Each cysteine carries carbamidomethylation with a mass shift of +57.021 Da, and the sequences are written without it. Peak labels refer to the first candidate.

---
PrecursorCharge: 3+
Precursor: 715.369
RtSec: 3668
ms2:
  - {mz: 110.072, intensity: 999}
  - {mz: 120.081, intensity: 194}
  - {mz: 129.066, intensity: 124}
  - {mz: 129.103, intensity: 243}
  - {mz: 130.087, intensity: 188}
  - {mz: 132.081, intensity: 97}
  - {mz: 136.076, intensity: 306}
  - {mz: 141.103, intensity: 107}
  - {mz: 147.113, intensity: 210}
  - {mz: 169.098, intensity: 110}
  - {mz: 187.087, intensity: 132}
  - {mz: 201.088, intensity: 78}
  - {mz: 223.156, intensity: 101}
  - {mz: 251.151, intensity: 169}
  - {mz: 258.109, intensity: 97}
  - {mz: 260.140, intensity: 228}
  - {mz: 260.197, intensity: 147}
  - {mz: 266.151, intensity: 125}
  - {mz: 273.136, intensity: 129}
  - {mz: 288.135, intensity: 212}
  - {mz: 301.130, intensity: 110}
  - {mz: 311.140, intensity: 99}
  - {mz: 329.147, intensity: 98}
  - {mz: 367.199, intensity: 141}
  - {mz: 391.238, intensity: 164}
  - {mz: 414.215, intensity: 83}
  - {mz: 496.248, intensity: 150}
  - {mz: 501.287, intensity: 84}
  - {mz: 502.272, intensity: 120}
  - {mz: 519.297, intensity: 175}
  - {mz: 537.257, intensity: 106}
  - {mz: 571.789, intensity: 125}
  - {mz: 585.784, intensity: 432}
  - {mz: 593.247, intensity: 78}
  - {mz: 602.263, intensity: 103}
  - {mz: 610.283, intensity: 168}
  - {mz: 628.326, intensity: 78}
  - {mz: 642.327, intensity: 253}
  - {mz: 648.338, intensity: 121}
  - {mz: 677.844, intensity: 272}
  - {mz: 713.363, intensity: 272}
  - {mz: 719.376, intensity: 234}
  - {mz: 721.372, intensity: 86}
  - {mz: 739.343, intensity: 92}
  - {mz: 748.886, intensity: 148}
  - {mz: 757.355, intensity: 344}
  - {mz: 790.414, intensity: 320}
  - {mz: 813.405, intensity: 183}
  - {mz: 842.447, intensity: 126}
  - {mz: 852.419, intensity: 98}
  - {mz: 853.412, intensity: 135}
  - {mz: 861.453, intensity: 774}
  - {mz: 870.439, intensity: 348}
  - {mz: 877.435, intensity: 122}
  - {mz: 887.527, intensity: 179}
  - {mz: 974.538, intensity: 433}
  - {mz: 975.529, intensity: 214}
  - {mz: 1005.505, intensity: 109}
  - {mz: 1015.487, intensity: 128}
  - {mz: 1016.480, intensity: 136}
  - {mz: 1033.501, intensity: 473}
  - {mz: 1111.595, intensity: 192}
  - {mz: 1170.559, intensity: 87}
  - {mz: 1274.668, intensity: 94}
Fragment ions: {"y1 +K": 147.113, "y2 +L": 260.197, "y3 +M": 391.238, "y4 +Q": 519.297, "y5 +E": 648.338, "y6 +A": 719.376, "y7 +A": 790.414, "y8 +A": 861.453, "y9 +L": 974.538, "y10 +H": 1111.595, "y11 +Y": 1274.668, "b3 +PPA": 266.151, "b4 +T": 367.199, "b6 +EN": 610.283, "b7 +F": 757.355, "b8 +L": 870.439, "b9 +Y": 1033.501, "b10 +H": 1170.559, "b10^2+": 585.784, "b11^2+ +L": 642.327, "b12^2+ +A": 677.844, "b13^2+ +A": 713.363, "b14^2+ +A": 748.886, "b15^2+ +E": 813.405, "b16^2+ +Q": 877.435, "y1-18": 129.103, "y1-17": 130.087, "y4-18": 501.287, "y4-17": 502.272, "b7-18": 739.343, "b8-17": 853.412, "b9-18": 1015.487, "b9-17": 1016.480, "a8": 842.447, "a9": 1005.505, "internal-PA-28": 141.103, "internal-PA": 169.098, "internal-AE": 201.088, "internal-HL-28": 223.156, "internal-HL": 251.151, "internal-EQ": 258.109, "internal-YH-28": 273.136, "internal-YH": 301.130, "internal-AEQ": 329.147, "internal-LYH": 414.215, "immonium H": 110.072, "immonium F": 120.081, "immonium Y": 136.076}
First choice: PPATENFLYHLAAAEQMLK
Certainty: very high, 99%
Competing matches: none
Chemical formula: C98H150N24O28S | Monoisotopic mass: 2143.0772 Da | Intensity explained: 83% | Order not shown by the fragments: P1-A3, E5-N6

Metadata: Biological source: Homo sapiens. Method used for fragmentation: HCD.